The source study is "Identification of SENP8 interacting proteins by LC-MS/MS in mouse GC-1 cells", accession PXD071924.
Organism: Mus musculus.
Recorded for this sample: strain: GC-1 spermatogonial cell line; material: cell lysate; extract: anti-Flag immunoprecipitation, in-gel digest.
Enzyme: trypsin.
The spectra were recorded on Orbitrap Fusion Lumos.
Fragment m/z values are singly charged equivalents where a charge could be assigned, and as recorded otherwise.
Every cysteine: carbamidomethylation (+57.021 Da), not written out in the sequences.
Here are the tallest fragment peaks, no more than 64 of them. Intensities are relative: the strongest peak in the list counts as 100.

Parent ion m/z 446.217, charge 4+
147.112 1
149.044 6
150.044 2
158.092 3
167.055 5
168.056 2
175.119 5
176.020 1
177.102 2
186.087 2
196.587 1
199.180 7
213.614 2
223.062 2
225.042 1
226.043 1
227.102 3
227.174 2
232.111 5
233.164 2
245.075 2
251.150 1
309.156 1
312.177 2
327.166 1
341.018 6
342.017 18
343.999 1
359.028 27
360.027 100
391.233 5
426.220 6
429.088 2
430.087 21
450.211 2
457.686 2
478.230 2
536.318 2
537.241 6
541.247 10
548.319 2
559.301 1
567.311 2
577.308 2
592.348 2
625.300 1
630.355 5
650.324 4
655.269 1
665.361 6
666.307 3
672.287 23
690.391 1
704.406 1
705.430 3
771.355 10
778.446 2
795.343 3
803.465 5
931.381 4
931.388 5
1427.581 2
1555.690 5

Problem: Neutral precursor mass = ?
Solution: The neutral mass is 1780.839 Da, from (m/z − 1.00728) × 4.

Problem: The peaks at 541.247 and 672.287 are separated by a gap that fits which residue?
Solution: gap=131.040; residue=methionine (M); residue mass=131.040

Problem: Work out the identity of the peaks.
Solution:
175.12,y1 +R
312.18,y2 +H
426.22,y3 +N
213.61,y3²⁺
541.25,y4 +D
672.29,y5 +M
771.36,y6 +V
931.39,y7 +C
1427.58,y11
1555.69,y12 +K
227.17,b2 +LL
158.09,y1-NH3
457.69,y7-NH3²⁺
630.36,b5-NH3
199.18,a2
478.23,int. KEYG

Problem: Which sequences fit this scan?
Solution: LLKEYGFCVMDNHR - confident, 99%